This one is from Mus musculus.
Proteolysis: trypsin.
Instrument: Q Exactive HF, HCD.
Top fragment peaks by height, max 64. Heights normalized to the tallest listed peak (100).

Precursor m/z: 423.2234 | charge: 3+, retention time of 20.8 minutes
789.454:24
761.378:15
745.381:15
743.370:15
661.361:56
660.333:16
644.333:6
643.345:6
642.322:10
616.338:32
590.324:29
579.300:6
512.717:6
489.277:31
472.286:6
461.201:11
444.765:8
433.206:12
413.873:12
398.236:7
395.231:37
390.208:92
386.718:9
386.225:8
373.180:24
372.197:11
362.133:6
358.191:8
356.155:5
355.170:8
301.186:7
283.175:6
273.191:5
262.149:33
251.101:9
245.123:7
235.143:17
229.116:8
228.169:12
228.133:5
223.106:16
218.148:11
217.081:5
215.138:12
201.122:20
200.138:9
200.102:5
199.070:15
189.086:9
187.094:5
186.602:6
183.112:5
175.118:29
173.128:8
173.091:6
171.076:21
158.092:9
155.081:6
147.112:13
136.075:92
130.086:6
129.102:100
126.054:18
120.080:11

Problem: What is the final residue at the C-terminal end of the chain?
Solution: Arginine (R)

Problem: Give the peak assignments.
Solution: 175.118 y1 +R, 262.149 y2 +S, 390.208 y3 +Q, 489.277 y4 +V, 590.324 y5 +T, 661.361 y6 +A, 789.454 y7 +K, 395.231 y7^2+, 444.765 y8^2+ +V, 217.081 b2 +ES, 158.092 y1-NH3, 245.123 y2-NH3, 372.197 y3-H2O, 373.180 y3-NH3, 186.602 y3-H2O^2+, 187.094 y3-NH3^2+, 643.345 y6-H2O, 644.333 y6-NH3, 386.225 y7-H2O^2+, 386.718 y7-NH3^2+, 199.070 b2-H2O, 362.133 b3-H2O, 461.201 b4-H2O, 660.333 b6-H2O, 761.378 b7-H2O, 189.086 a2, 155.081 internal AT-H2O, 173.091 internal AT, 173.128 internal TV-CO, 183.112 internal TV-H2O, 200.138 internal KA, 201.122 internal TV, 223.106 internal SY-CO, 228.133 internal VQ, 228.169 internal VK, 251.101 internal SY, 283.175 internal KAT-H2O, 301.186 internal KAT, 136.075 imm Y

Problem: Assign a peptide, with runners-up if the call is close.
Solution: ESYVKATVQSR
Probability correct: 0.99

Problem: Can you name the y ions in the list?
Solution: y1, y2, y3, y4, y5, y6, y7 and y8.

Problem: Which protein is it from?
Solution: Myosin-4 (Myh4, Q5SX39), residues 45 to 55.

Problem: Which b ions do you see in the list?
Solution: b2.

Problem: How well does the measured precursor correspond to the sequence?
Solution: The theoretical value, m/z 423.2262, yields a relative error of -6.7 ppm.